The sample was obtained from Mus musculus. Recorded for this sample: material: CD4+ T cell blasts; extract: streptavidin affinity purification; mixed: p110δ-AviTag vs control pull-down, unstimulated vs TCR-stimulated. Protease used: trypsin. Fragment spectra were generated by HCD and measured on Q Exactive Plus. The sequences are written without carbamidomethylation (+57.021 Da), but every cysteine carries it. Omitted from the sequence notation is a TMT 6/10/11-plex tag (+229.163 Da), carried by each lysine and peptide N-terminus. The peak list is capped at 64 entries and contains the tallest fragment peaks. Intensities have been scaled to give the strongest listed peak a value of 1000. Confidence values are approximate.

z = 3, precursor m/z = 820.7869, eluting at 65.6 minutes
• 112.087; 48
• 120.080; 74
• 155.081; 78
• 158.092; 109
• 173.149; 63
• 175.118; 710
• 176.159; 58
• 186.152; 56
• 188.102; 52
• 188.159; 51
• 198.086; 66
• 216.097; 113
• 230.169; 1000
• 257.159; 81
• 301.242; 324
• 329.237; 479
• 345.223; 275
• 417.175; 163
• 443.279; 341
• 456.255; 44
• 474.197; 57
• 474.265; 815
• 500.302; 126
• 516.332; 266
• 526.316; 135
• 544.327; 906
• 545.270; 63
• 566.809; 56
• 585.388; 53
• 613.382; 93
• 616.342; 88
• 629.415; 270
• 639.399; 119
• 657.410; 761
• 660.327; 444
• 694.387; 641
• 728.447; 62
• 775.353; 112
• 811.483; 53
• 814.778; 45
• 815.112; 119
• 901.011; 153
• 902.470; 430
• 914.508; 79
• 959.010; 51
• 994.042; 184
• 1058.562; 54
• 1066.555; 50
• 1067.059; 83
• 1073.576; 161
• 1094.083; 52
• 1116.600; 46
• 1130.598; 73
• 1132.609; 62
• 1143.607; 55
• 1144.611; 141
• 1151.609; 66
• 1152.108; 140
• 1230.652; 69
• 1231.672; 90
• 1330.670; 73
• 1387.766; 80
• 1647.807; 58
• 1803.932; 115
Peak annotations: immonium R-NH3 = 112.087, immonium F = 120.080, internal-PG = 155.081, y1-NH3 = 158.092, y1 = 175.118, internal-NT-CO = 188.102, internal-NT-H2O = 198.086, internal-NT = 216.097, tag ion = 230.169, y2-NH3 = 257.159, a1 = 301.242, b1 = 329.237, y3 = 345.223, internal-PGFD = 417.175, b2 = 443.279, y4-H2O = 456.255, internal-PGFDG = 474.197, y4 = 474.265, a3 = 516.332, b3-H2O = 526.316, b3 = 544.327, y8++ = 566.809, y9++ = 616.342, a4 = 629.415, b4-H2O = 639.399, b4 = 657.410, y6 = 660.327, y11++ = 694.387, y7 = 775.353, b6 = 811.483, prec-H2O+++ = 814.778, prec-NH3+++ = 815.112, b13++ = 901.011, y15++ = 902.470, y16++ = 959.010, b15++ = 994.042, b16++ = 1058.562, y18++ = 1066.555, y18++ isotope = 1067.059, b8 = 1073.576, b17++ = 1094.083, b9 = 1130.598, y8 = 1132.609, b18++ = 1143.607, y9 = 1231.672, y11 = 1387.766, y15 = 1803.932
Putative peptide: VNTIPGFDGVVKDADEAVR
Estimated confidence: 99%
Modified residues: only the fixed ones | Chemical formula: C103[13C]8H180N26[15N]2O34 | Precursor mass error: -1.5 ppm | Share of listed intensity explained: 89% | Bond coverage: 15 of 18 | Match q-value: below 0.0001 | Protein: Propionyl-CoA carboxylase alpha chain, mitochondrial (Pcca, Q91ZA3) | Stretches of unproven order: P5-G6, F7-D8, A14-D15